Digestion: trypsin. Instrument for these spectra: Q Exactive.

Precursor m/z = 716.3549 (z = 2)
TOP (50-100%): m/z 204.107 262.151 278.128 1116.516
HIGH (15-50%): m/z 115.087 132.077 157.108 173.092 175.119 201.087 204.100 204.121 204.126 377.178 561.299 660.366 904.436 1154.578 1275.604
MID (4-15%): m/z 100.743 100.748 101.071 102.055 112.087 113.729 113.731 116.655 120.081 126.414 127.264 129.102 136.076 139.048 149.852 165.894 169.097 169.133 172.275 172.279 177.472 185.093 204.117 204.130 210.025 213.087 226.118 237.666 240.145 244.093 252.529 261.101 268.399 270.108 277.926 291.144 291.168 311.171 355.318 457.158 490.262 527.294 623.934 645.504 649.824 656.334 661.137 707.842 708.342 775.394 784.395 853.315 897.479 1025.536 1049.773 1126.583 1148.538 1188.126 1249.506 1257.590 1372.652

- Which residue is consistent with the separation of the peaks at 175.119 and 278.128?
  They sit 103.009 apart, and that matches cysteine (C) (residue mass 103.009).

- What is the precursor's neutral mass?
  Result 1430.695 Da; calc: (m/z − 1.00728) × 2.

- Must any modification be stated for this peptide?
  No modifications to list.

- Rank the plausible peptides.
  1) RQIEEQLQECR (confidence 99%)

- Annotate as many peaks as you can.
  Q immonium at 101.071 | E immonium at 102.055 | R-NH3 immonium at 112.087 | y1-H2O at 157.108 | y1 at 175.119 | y2-NH3 at 261.101 | y2 at 278.128 | b4 at 527.294 | b5 at 656.334 | p-NH3^2 at 707.842 | p-NH3^2+i at 708.342 | b6 at 784.395 | b7 at 897.479 | b8 at 1025.536 | a9 at 1126.583 | b9 at 1154.578 | b10 at 1257.590 | y10 at 1275.604

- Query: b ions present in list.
  b4, b5, b6, b7, b8, b9 and b10.

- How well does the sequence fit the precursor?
  The deviation from the calculated m/z of 716.3541 is +1.1 ppm.